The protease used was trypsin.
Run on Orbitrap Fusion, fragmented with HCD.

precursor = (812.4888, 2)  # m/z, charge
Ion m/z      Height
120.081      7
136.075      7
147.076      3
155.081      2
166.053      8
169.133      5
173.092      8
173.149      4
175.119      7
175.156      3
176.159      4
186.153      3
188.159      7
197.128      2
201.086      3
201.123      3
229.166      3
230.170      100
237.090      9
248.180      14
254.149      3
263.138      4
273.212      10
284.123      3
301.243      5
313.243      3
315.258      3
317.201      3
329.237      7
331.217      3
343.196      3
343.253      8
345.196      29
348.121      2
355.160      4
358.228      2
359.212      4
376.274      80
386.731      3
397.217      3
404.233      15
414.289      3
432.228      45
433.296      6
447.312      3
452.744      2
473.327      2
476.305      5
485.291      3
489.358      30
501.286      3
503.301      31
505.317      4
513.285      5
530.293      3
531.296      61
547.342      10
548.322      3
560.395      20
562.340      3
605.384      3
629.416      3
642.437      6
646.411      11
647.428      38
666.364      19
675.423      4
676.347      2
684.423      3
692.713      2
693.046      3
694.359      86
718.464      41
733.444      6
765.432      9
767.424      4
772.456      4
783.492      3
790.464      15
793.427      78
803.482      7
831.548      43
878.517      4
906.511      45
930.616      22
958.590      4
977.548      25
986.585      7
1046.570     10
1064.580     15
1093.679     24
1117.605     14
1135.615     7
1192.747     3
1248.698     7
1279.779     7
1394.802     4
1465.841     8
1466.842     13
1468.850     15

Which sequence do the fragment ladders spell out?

The precursor is at m/z 812.4888, its charge is 2+, and its neutral mass is 1622.963 Da.

y series, read from the C-terminus, beginning at water plus a proton (19.018):
y1 376.274: +357.256 = K(+229.16)
y2 489.358: +113.084 = L/I
y3 560.395: +71.037 = A
y4 647.428: +87.033 = S
y5 718.464: +71.036 = A
y6 831.548: +113.084 = L/I
y7 930.616: +99.068 = V
y8 1093.679: +163.063 = Y
y9 1192.747: +99.068 = V
y10 1279.779: +87.032 = S
MH+ - last y ion: 344.19 = D with the terminal +229.16

b ladder (N-terminus first), start = proton (1.007):
b1 345.196: +344.189 = D with the terminal +229.16
b2 432.228: +87.032 = S
b3 531.296: +99.068 = V
b4 694.359: +163.063 = Y
b5 793.427: +99.068 = V
b6 906.511: +113.084 = L/I
b7 977.548: +71.037 = A
b8 1064.580: +87.032 = S
b9 1135.615: +71.035 = A
b10 1248.698: +113.083 = L/I
From the end of the b ladder to the whole peptide (MH+, less water): 357.26 = K(+229.16)

[+229.1629]-DSVYVLASAIK[+229.1629] matches; calculated mass 1622.965 Da. The mass differences alone cannot distinguish L from I.

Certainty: secure
Annotation: 136.075 -> immonium Y | 230.170 -> tag ion | 263.138 -> internal VY | 317.201 -> a(1) | 343.196 -> internal LASA | 345.196 -> b(1) | 376.274 -> y(1) | 404.233 -> a(2) | 432.228 -> b(2) | 489.358 -> y(2) | 503.301 -> a(3) | 513.285 -> b(3)-H2O | 531.296 -> b(3) | 547.342 -> y(8)(2+) | 560.395 -> y(3) | 629.416 -> y(4)-H2O | 647.428 -> y(4) | 666.364 -> a(4) | 676.347 -> b(4)-H2O | 694.359 -> b(4) | 718.464 -> y(5) | 765.432 -> a(5) | 793.427 -> b(5) | 803.482 -> prec-H2O(2+) | 831.548 -> y(6) | 878.517 -> a(6) | 906.511 -> b(6) | 930.616 -> y(7) | 977.548 -> b(7) | 1046.570 -> b(8)-H2O | 1064.580 -> b(8) | 1093.679 -> y(8) | 1117.605 -> b(9)-H2O | 1135.615 -> b(9) | 1192.747 -> y(9) | 1248.698 -> b(10) | 1279.779 -> y(10)